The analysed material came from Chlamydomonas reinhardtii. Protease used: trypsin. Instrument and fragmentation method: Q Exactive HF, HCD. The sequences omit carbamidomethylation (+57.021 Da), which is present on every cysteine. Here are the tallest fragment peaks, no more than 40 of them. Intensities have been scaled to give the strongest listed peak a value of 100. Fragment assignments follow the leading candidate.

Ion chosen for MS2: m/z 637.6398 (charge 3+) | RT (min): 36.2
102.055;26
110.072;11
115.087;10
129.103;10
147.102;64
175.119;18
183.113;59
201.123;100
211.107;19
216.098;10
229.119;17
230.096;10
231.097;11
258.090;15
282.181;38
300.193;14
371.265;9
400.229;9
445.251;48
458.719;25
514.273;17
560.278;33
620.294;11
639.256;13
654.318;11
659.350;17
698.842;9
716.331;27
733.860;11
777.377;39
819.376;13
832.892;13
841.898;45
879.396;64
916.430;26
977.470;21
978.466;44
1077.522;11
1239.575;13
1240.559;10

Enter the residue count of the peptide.
Length: 17 residues.

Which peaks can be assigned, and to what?
y1 +R 175.119
y4 +AAQ 445.251
y5 +D 560.278
y6 +V 659.350
y7 +C 819.376
y8 +P 916.430
y8²⁺ 458.719
y11 +PPE 1239.575
y11²⁺ 620.294
y13²⁺ +AR 733.860
y14²⁺ +S 777.377
y15²⁺ +E 841.898
b2 +EV 229.119
y15-H2O²⁺ 832.892
b2-H2O 211.107
b6-H2O 654.318
b9-H2O 977.470
a1 102.055
a2 201.123
int PC-CO 230.096
int PC 258.090

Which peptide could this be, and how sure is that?
EVESARPPEPCVDAAQR
Match confidence: secure, 99%
Next best: -

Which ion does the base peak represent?
The peak at m/z 201.123 is a2: the first 2 residues (EV), charge 1+, minus CO.